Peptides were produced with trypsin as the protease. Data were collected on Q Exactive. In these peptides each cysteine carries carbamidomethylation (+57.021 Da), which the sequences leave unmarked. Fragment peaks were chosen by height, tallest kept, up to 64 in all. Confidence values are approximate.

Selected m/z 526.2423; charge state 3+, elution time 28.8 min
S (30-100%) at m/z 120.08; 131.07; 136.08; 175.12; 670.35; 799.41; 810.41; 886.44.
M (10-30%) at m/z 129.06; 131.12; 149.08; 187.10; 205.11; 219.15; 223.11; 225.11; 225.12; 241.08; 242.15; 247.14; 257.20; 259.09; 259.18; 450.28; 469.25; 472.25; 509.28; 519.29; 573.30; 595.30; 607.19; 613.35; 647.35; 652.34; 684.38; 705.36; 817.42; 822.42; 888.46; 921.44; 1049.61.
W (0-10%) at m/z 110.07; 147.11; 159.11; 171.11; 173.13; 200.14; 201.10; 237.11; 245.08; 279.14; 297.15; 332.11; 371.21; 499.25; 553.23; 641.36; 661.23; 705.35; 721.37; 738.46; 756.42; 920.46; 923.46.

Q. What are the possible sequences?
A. VSDEEEAFPTTHSK, 99%

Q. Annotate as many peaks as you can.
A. {"147.11": "y1", "371.21": "y3", "472.25": "y4", "573.30": "y5", "670.35": "y6", "817.42": "y7", "888.46": "y8", "652.34": "y6-H2O", "799.41": "y7-H2O", "159.11": "a2", "332.11": "internal-SDE", "110.07": "imm. H", "120.08": "imm. F"}

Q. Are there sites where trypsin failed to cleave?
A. It has none.

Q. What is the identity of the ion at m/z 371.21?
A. m/z 371.21 is identified as y3, representing the last 3 residues (HSK), charge 1+.

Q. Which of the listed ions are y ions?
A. y1, y3, y4, y5, y6, y7 and y8.

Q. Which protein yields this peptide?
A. Formamidopyrimidine-DNA glycosylase catalytic domain-containing protein (LOC112276680, A0A2K1IHH8, Physcomitrium patens), residues 97 to 110.